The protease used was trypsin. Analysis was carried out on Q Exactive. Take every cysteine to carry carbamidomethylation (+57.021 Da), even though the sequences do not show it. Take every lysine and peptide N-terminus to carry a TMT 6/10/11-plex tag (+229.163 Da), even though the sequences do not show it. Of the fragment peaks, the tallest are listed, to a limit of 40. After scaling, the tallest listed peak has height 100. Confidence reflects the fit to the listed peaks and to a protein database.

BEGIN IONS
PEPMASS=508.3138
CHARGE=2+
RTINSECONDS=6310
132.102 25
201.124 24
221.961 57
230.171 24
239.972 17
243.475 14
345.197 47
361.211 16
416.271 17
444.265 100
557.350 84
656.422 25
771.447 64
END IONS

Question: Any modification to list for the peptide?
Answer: No, there is none to report.

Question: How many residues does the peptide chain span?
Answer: 7 amino acid residues.

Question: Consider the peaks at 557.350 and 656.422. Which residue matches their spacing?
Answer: The step is 99.072; valine (V) has residue mass 99.068 and matches it.

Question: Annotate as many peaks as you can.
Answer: y1 132.102 | b1 345.197 | b2 444.265 | b3 557.350 | b4 656.422 | b5 771.447 | a2 416.271 | intact tag 230.171

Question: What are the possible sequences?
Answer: DVIVDLL 99%

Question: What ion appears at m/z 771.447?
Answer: The signal at m/z 771.447 is annotated b5: the first 5 residues (DVIVD), charge 1+.

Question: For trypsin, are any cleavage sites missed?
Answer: None.

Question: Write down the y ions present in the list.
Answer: y1.

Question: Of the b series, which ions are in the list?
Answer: b1, b2, b3, b4 and b5.